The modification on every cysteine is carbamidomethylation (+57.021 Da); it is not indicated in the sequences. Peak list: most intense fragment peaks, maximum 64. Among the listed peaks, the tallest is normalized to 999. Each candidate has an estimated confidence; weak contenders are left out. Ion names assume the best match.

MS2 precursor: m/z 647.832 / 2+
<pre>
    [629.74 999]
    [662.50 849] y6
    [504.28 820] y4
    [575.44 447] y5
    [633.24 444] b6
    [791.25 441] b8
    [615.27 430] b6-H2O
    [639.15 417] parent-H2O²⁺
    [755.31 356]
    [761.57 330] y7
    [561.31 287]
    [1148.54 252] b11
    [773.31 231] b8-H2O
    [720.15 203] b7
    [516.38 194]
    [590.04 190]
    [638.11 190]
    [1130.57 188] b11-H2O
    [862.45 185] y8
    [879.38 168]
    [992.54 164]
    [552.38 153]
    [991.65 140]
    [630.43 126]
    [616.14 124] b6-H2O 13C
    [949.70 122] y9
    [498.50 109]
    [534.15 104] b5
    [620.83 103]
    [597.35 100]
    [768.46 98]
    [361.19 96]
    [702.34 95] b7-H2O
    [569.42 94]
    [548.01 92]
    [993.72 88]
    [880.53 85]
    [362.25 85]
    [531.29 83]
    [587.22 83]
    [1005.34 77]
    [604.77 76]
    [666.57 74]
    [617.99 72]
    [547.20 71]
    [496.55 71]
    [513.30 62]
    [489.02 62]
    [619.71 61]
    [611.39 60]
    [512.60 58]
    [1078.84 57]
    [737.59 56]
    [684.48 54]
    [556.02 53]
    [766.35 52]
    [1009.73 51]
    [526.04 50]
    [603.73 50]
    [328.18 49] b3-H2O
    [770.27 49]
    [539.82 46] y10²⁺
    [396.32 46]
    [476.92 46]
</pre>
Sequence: DTESTVSAPFIK (99%)
Formula: C57H91N13O21 | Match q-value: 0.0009 | Protein's organism: Serendipita vermifera | Residues the ladder does not order: D1-T2, P9-I11

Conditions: The material is from Serendipita vermifera MAFF 305830. Sample conditions: method: 2D LC-MS/MS, LTQ Orbitrap. Digestion protease: trypsin. Fragment tolerance: 0.5 m/z.